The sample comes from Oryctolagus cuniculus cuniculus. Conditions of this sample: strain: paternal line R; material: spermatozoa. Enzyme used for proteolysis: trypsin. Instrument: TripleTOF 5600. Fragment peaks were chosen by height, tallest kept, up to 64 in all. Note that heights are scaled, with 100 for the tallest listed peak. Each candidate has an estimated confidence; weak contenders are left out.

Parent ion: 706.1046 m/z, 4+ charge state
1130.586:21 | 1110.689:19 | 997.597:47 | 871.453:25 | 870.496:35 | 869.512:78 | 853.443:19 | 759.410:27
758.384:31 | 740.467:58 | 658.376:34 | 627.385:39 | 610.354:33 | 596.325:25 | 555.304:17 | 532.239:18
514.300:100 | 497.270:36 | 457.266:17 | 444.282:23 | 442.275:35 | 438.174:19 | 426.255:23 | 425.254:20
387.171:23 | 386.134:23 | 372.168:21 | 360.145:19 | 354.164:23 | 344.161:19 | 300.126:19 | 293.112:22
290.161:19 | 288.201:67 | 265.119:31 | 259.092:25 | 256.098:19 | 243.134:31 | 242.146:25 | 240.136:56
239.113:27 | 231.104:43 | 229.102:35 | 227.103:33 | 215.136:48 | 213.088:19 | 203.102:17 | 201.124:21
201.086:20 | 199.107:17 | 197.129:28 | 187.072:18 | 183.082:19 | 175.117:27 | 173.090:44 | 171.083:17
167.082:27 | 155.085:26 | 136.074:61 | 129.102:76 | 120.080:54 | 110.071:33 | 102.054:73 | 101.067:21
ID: EAEGSSTEYEKEIEELKELLPEIR
ID confidence: highly likely, 90%
Alternatives: -
Mods: none
Elemental formula: C122H197N29O47
Calculated monoisotopic mass: 2820.3917 Da
Precursor mass error: -0.8 ppm
Cleavages seen: 9 of 23
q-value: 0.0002
Source protein: Nuclear autoantigenic sperm protein (NASP, P27123)
Location: 533-556
Residues whose order the peaks leave open: E1-A2, E3-E15, P21-E22
Fragment ions:
1130.586:21 = none | 1110.689:19 = y9 | 997.597:47 = y8 | 871.453:25 = none | 870.496:35 = none | 869.512:78 = y7 | 853.443:19 = none | 759.410:27 = none
758.384:31 = none | 740.467:58 = y6 | 658.376:34 = none | 627.385:39 = y5 | 610.354:33 = y5-17 | 596.325:25 = none | 555.304:17 = none | 532.239:18 = none
514.300:100 = y4 | 497.270:36 = y4-17 | 457.266:17 = none | 444.282:23 = none | 442.275:35 = none | 438.174:19 = none | 426.255:23 = y7-18^2+ | 425.254:20 = none
387.171:23 = none | 386.134:23 = none | 372.168:21 = none | 360.145:19 = none | 354.164:23 = none | 344.161:19 = none | 300.126:19 = none | 293.112:22 = none
290.161:19 = none | 288.201:67 = y2 | 265.119:31 = none | 259.092:25 = none | 256.098:19 = none | 243.134:31 = none | 242.146:25 = none | 240.136:56 = none
239.113:27 = none | 231.104:43 = none | 229.102:35 = none | 227.103:33 = none | 215.136:48 = none | 213.088:19 = none | 203.102:17 = none | 201.124:21 = none
201.086:20 = b2 | 199.107:17 = none | 197.129:28 = none | 187.072:18 = none | 183.082:19 = none | 175.117:27 = y1 | 173.090:44 = a2 | 171.083:17 = none
167.082:27 = none | 155.085:26 = none | 136.074:61 = imm(Y) | 129.102:76 = none | 120.080:54 = none | 110.071:33 = none | 102.054:73 = a1 | 101.067:21 = none